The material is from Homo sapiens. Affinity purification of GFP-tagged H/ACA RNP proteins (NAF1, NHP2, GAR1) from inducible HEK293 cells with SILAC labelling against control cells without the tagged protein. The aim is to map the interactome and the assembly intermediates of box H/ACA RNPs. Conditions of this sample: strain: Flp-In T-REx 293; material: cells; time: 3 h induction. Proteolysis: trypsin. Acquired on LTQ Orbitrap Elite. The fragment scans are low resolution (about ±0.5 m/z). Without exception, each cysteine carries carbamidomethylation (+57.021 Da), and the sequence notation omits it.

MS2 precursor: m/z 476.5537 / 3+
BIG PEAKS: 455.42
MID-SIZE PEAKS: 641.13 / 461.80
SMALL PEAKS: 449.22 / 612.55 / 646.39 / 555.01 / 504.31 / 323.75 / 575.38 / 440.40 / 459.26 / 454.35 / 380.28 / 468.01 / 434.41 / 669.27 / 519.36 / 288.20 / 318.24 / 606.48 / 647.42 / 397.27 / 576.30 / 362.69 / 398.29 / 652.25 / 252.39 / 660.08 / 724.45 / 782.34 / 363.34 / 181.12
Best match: M(ox)GDADYLAAWHR(+6)
Match probability: 99%
Mods: oxidation on M1 and a heavy SILAC label on R12
Elemental formula: C56[13C]6H88N18O19S
Share of listed intensity explained: 36%
Bonds covered: 10 of 11
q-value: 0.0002
Protein match: Protein deacetylase HDAC6 (HDAC6, Q9UBN7)
Taxon: Homo sapiens
Identified fragments:
* 288.20 = y4^2+
* 318.24 = y2
* 323.75 = y5^2+
* 380.28 = y6^2+
* 461.80 = y7^2+
* 504.31 = y3
* 519.36 = y8^2+
* 555.01 = y9^2+
* 575.38 = y4
* 576.30 = y4 isotope
* 612.55 = y10^2+
* 641.13 = y11^2+
* 646.39 = y5
* 647.42 = y5 isotope
* 669.27 = b6
* 782.34 = b7